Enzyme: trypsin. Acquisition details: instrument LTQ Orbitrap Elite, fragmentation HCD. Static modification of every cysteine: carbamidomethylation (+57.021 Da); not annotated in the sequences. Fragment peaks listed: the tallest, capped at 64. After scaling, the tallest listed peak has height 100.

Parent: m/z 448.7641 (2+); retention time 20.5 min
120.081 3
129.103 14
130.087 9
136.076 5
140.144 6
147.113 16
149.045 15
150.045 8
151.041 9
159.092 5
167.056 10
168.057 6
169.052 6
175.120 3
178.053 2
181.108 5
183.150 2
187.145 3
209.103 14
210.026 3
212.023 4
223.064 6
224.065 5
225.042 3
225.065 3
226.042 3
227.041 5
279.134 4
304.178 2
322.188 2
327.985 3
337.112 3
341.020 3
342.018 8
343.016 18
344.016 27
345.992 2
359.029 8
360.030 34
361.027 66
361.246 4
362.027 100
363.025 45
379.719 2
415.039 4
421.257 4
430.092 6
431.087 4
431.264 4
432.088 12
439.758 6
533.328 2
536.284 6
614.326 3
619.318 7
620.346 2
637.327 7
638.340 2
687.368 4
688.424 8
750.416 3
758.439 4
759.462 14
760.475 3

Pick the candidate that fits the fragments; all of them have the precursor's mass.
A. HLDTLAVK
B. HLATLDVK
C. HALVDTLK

C, sequence HALVDTLK. b and y ion matches: 3 for A, 4 for B and 10 for C.

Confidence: very high
Fragment assignments:
mz,ion
129.10,y1-H2O
130.09,y1-NH3
147.11,y1
181.11,a2
209.10,b2
304.18,b3-H2O
322.19,b3
361.25,y3
421.26,b4
439.76,p-H2O^2+
536.28,b5
619.32,b6-H2O
637.33,b6
688.42,y6
750.42,b7
759.46,y7